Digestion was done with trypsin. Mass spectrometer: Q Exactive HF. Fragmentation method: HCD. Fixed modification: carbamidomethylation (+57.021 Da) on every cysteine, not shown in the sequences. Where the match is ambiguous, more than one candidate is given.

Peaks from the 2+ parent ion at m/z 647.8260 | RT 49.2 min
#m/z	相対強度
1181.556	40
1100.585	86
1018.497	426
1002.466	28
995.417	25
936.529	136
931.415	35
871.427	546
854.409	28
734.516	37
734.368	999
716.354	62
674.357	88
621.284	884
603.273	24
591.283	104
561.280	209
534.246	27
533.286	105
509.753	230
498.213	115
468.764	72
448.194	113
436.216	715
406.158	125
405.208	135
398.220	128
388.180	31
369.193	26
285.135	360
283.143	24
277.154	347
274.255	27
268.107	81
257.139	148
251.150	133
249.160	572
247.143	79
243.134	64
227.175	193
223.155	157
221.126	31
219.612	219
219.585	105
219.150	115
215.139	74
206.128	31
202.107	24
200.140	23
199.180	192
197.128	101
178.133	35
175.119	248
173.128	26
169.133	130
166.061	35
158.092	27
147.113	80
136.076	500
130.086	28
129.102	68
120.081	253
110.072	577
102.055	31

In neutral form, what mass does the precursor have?
It is 1293.637 Da, since (m/z − 1.00728) × 2 gives that value.

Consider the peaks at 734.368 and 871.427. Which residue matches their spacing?
The separation is 137.059, consistent with histidine (H) at residue mass 137.059.

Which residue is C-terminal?
Arginine [R].

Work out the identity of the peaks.
175.12 is y1, 405.21 is y3, 534.25 is y4, 621.28 is y5, 734.37 is y6, 871.43 is y7, 436.22 is y7++, 1018.50 is y8, 509.75 is y8++, 1181.56 is y9, 591.28 is y9++, 277.15 is b2, 561.28 is b4, 158.09 is y1-NH3, 388.18 is y3-NH3, 603.27 is y5-H2O, 716.35 is y6-H2O, 249.16 is a2, 533.29 is a4, 223.16 is int HI-CO, 251.15 is int HI, 257.14 is int FH-CO, 285.14 is int FH, 398.22 is int FHI, 448.19 is int YFH, 102.06 is E immonium, 110.07 is H immonium, 120.08 is F immonium, 136.08 is Y immonium

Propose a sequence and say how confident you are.
- LYFHISETER (confidence 99%)

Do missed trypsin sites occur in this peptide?
None were missed.